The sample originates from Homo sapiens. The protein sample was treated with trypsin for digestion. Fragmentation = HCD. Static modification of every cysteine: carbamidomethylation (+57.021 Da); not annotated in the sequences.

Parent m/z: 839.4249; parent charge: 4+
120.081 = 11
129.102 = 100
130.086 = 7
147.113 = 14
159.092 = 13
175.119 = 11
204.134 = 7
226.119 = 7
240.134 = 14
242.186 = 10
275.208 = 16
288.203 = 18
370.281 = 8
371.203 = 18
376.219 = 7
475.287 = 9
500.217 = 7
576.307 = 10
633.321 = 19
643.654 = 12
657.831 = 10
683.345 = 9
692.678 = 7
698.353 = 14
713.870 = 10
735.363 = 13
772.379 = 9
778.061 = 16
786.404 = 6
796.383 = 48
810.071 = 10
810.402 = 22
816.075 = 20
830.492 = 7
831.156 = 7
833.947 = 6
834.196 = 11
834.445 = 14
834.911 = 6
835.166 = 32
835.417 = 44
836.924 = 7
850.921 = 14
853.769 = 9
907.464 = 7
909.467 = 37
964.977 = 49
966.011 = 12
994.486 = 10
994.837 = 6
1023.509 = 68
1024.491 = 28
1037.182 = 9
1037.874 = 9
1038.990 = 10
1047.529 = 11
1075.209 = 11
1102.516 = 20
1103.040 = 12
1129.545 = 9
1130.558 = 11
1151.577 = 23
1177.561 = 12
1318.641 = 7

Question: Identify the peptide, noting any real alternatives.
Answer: RVDAENRLQTMKEELDFQKNIYSEELR, very strong, 99%

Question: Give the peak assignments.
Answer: 120.081 = b2-NH3++, 175.119 = y1, 288.203 = y2, 371.203 = b3, 576.307 = y9++, 633.321 = y5, 643.654 = b16+++, 657.831 = b11++, 692.678 = b17+++, 713.870 = y11++, 735.363 = b18+++, 778.061 = b19+++, 786.404 = b13++, 796.383 = y6, 816.075 = b20+++, 835.166 = precursor-NH3++++, 835.417 = precursor-NH3++++ 13C, 850.921 = b14++, 853.769 = b21+++, 907.464 = b15++, 909.467 = y7, 964.977 = b16++, 1023.509 = y8

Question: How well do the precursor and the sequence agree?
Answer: Calculated m/z 839.4241 implies an error of +0.9 ppm.

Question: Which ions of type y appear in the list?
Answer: y1, y2, y5, y6, y7, y8, y9 and y11.